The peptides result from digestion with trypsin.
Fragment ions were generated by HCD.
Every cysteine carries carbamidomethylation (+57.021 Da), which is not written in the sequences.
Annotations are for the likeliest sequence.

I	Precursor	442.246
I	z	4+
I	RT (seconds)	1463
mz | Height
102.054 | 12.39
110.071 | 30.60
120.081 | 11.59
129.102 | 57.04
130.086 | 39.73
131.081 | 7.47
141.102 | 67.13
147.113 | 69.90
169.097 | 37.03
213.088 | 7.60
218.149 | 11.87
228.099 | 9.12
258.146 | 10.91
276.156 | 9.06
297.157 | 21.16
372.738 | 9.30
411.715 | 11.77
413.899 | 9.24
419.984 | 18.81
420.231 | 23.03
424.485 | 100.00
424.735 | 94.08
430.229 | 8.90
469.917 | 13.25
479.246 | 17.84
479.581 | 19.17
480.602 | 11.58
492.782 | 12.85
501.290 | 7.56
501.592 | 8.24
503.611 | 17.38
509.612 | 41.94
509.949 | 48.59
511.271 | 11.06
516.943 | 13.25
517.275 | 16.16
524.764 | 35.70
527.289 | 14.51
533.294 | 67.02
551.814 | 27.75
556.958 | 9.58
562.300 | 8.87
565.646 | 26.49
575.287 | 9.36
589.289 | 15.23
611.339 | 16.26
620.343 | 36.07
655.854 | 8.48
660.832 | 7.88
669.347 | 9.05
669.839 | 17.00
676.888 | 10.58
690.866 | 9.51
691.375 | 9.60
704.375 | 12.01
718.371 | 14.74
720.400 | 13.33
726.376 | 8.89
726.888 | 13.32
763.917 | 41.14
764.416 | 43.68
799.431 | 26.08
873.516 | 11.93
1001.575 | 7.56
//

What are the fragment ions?
147.11 y1, 372.74 y7²⁺, 873.52 y8, 1001.58 y9, 501.29 y9²⁺, 551.81 y10²⁺, 620.34 y11²⁺, 413.90 y11³⁺, 676.89 y12²⁺, 720.40 y13²⁺, 480.60 y13³⁺, 763.92 y14²⁺, 509.61 y14³⁺, 799.43 y15²⁺, 533.29 y15³⁺, 565.65 y16³⁺, 424.49 y16⁴⁺, 169.10 b2, 129.10 y1-H2O, 130.09 y1-NH3, 492.78 y9-NH3²⁺, 611.34 y11-H2O²⁺, 141.10 a2, 102.05 imm E, 110.07 imm H, 424.74 y16⁴⁺+i, 509.95 y14³⁺+i, 764.42 y14²⁺+i

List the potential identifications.
APASSLHTQEAGRSLIK (confidence 99%)